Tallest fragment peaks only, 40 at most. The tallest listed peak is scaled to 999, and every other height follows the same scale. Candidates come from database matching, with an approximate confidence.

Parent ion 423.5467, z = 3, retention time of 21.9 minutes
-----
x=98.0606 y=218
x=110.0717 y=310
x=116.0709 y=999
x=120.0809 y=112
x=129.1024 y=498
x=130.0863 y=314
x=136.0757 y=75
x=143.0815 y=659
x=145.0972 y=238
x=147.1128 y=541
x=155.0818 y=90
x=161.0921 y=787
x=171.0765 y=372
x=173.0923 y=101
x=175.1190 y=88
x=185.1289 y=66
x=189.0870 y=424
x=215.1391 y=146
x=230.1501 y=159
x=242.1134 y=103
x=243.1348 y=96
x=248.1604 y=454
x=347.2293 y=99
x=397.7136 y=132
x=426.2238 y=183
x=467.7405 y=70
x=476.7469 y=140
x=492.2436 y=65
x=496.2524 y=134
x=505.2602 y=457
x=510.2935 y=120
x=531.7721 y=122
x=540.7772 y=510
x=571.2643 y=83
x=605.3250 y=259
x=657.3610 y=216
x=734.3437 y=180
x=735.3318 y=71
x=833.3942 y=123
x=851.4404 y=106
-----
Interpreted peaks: 147.1128 [y(1) +K], 248.1604 [y(2) +T], 347.2293 [y(3) +V], 510.2935 [y(4) +Y], 657.3610 [y(5) +F], 397.7136 [y(6)^2 +H], 851.4404 [y(7) +G], 426.2238 [y(7)^2], 476.7469 [y(8)^2 +T], 505.2602 [y(9)^2 +G], 540.7772 [y(10)^2 +A], 189.0870 [b(2) +ST], 129.1024 [y(1)-H2O], 130.0863 [y(1)-NH3], 230.1501 [y(2)-H2O], 116.0709 [y(2)-NH3^2], 467.7405 [y(8)-H2O^2], 496.2524 [y(9)-H2O^2], 531.7721 [y(10)-H2O^2], 171.0765 [b(2)-H2O], 242.1134 [b(3)-H2O], 161.0921 [a(2)], 145.0972 [internal-TA-CO], 155.0818 [internal-TA-H2O], 173.0923 [internal-TA], 110.0717 [immonium H], 120.0809 [immonium F], 136.0757 [immonium Y]
Suggested sequence: STAGTGHFYVTK (confidence 0.99)
PTMs: none
Elemental formula: C57H85N15O18
Theoretical neutral mass: 1267.6197 Da
Mass error: -1.1 ppm
Intensity explained: 79%
Bond coverage: 10 of 11
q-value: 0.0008
Source protein: Large ribosomal subunit protein bL33 (rpmG, A1BA12)
Protein positions: 13-24
Cleavage: one end was not made by the enzyme
Order not shown by the fragments: S1-T2

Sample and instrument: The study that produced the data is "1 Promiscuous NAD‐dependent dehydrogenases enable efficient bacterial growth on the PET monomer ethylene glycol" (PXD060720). In terms of species, the sample is from Paracoccus denitrificans SD1. Sample details: material: cells. Cleavage enzyme: trypsin. Instrument used: Orbitrap Exploris 480. Fragmentation used: HCD.